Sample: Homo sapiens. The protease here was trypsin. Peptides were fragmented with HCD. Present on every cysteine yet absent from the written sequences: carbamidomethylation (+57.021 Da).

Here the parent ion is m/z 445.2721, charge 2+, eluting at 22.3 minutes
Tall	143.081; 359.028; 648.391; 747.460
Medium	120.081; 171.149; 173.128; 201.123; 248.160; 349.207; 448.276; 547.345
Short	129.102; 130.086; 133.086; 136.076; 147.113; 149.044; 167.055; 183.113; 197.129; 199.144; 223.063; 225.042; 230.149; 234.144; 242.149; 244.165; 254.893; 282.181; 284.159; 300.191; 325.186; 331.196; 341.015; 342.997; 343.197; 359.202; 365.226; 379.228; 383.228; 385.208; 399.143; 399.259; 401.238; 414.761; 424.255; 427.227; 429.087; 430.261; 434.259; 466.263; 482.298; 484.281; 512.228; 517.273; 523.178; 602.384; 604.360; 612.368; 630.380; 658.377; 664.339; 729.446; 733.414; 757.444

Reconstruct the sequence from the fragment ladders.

At charge 2+, a precursor m/z of 445.2721 gives a neutral mass of 888.530 Da.

y ladder, read from the C-terminal end, beginning with water plus a proton (19.018):
y1 147.113: +128.095 = K
y2 248.160: +101.047 = T
y3 349.207: +101.047 = T
y4 448.276: +99.069 = V
y5 547.345: +99.069 = V
y6 648.391: +101.046 = T
y7 747.460: +99.069 = V
How far from the last y ion to MH+? 142.08 = perhaps A + A

b ions: N-terminus first, starting mass one proton (1.007):
b 143.081: +142.074 = perhaps A + A
b 242.149: +99.068 = V
b 343.197: +101.048 = T

Sequence with mass gaps: [142.074 Da]VTVVTTK.

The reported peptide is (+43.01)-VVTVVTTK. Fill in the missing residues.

142.074: (+43.01)-V, 142.074 by calculation
The whole peptide comes to 888.528 Da, against 888.530 measured.

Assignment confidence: 0.99
Assignments:
| m/z | ion |
|---|---|
| 129.10 | y1-18 |
| 130.09 | y1-17 |
| 143.08 | b1 |
| 147.11 | y1 |
| 171.15 | internal VV-28 |
| 173.13 | internal VT-28 |
| 183.11 | internal VT-18 |
| 199.14 | internal VV |
| 201.12 | internal VT |
| 230.15 | y2-18 |
| 242.15 | b2 |
| 248.16 | y2 |
| 282.18 | internal VTV-18 |
| 300.19 | internal VTV |
| 325.19 | b3-18 |
| 331.20 | y3-18 |
| 343.20 | b3 |
| 349.21 | y3 |
| 365.23 | y7-18^2 |
| 399.26 | internal VTVV |
| 401.24 | internal TVVT |
| 424.26 | b4-18 |
| 430.26 | y4-18 |
| 448.28 | y4 |
| 547.35 | y5 |
| 630.38 | y6-18 |
| 648.39 | y6 |
| 729.45 | y7-18 |
| 747.46 | y7 |